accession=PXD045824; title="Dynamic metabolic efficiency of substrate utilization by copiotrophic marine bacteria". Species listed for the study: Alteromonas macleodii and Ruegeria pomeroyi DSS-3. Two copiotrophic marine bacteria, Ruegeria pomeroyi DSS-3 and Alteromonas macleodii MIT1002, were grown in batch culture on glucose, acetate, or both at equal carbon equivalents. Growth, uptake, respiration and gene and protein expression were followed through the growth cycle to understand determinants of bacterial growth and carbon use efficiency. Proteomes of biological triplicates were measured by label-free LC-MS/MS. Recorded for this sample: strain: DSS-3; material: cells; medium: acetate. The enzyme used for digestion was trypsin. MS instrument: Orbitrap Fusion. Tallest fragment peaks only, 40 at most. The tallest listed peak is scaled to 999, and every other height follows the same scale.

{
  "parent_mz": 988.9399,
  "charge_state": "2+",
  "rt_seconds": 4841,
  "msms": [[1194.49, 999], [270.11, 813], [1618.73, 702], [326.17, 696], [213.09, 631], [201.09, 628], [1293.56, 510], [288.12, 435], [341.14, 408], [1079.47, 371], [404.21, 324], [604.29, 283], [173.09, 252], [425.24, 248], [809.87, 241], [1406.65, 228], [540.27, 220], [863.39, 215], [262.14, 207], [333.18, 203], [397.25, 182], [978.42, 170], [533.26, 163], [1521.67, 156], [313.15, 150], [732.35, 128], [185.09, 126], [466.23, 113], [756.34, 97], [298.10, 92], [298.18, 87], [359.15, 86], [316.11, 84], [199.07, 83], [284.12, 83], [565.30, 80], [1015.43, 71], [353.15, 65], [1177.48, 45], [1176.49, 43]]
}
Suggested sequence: AESAPDLVDTDMQAEAADK, probability 0.99
PTMs: none
Formula: C80H129N21O35S
Mass error: -1.4 ppm
Share of listed intensity explained: 90%
Bonds covered: 16 of 18
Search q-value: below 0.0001
Organism: Ruegeria pomeroyi
Neutral mass: 1975.865 Da
Explained peaks: 173.09: a2; 185.09: internal PD-CO; 201.09: b2; 213.09: internal PD; 262.14: y2; 270.11: b3-H2O; 284.12: internal APD; 288.12: b3; 326.17: internal PDL; 333.18: y3; 341.14: b4-H2O; 359.15: b4; 404.21: y4; 425.24: internal PDLV; 533.26: y5; 540.27: internal PDLVD; 604.29: y6; 732.35: y7; 809.87: y15++; 863.39: y8; 978.42: y9; 1079.47: y10; 1176.49: y11-H2O; 1177.48: y11-NH3; 1194.49: y11; 1293.56: y12; 1406.65: y13; 1521.67: y14; 1618.73: y15